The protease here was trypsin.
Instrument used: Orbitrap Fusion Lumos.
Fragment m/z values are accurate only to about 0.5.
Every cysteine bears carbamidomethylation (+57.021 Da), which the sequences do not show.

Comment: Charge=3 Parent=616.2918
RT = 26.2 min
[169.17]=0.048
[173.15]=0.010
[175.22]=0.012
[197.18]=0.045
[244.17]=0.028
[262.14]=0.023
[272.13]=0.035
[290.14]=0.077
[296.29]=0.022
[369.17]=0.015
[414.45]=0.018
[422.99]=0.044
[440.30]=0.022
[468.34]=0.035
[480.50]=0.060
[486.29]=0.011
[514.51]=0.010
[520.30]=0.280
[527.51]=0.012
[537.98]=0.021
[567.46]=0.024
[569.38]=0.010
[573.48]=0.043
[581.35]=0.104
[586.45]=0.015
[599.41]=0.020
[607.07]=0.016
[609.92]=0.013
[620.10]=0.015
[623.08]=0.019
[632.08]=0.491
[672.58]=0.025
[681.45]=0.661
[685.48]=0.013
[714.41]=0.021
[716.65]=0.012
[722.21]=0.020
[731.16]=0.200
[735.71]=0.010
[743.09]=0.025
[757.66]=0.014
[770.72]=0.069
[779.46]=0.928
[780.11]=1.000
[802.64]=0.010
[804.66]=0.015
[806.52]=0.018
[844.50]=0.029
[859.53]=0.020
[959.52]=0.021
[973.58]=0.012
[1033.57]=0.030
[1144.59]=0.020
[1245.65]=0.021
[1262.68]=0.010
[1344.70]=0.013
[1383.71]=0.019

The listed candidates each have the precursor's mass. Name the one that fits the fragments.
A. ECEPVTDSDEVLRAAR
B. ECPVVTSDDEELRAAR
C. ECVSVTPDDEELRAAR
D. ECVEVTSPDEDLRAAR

Answer: B
Count the b and y ions that match: 9 for A, 16 for B, 10 for C and 5 for D.

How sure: 99%
Assignments: {"262.14": "a2", "272.13": "b2-H2O", "290.14": "b2", "422.99": "y7(2+)", "468.34": "b4-H2O", "480.50": "y8(2+)", "520.30": "y14(3+)", "537.98": "y9(2+)", "581.35": "y10(2+)", "632.08": "y11(2+)", "681.45": "y12(2+)", "731.16": "y13(2+)", "779.46": "y14(2+)", "844.50": "y7", "959.52": "y8", "1144.59": "y10-NH3", "1245.65": "y11-NH3"}